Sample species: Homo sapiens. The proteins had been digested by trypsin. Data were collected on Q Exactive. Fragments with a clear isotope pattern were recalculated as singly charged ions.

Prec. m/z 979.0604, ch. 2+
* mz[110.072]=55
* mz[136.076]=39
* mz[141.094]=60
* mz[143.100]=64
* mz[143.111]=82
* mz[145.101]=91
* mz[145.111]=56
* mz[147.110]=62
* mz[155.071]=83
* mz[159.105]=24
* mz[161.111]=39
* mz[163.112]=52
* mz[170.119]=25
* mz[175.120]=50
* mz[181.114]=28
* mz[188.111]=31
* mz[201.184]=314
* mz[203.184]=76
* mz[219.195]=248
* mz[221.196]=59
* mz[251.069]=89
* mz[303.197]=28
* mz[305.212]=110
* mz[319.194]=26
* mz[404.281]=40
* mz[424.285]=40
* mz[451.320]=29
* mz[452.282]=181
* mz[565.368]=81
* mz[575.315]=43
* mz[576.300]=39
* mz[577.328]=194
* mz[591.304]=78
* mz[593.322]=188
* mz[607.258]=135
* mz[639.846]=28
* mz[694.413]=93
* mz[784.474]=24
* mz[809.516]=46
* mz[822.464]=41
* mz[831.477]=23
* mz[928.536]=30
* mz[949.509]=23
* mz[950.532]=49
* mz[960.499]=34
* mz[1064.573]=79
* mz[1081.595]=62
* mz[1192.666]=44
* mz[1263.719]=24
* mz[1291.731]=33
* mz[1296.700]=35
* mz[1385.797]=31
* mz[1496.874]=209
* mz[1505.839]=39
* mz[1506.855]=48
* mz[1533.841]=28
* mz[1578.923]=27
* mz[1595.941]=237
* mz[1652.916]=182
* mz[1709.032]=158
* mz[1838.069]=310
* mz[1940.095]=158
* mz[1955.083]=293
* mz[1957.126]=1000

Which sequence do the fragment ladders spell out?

The neutral mass of the precursor (m/z 979.0604, 2+) is 1956.106 Da.

The b ions, taken from the N-terminus, build up from a proton (1.007):
b1 452.282: +451.275 = F with the terminal +304.21
b2 565.368: +113.086 = L/I
b3 694.413: +129.045 = E
b4 822.464: +128.051 = Q
b5 950.532: +128.068 = Q
b6 1064.573: +114.041 = N
b7 1496.874: +432.301 = K(+304.21)
b8 1595.941: +99.067 = V
b9 1709.032: +113.091 = L/I
b10 1838.069: +129.037 = E
How far from the last b ion to MH+ minus water? 101.03 = T

[iTRAQ8plex]-FLEQQNK[iTRAQ8plex]VLET is the matched peptide, and its calculated mass is 1956.114 Da. The mass differences alone cannot distinguish L from I.

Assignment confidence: 99%
Identified fragments: 1263.719 (y8+), 1505.839 (y10+), 452.282 (b1+), 565.368 (b2+), 694.413 (b3+), 822.464 (b4+), 950.532 (b5+), 1064.573 (b6+), 1496.874 (b7+), 1595.941 (b8+), 1709.032 (b9+), 1838.069 (b10+), 1578.923 (b8-NH3+), 424.285 (a1+), 1957.126 (precursor+), 305.212 (whole tag), 1506.855 (y10+ iso1)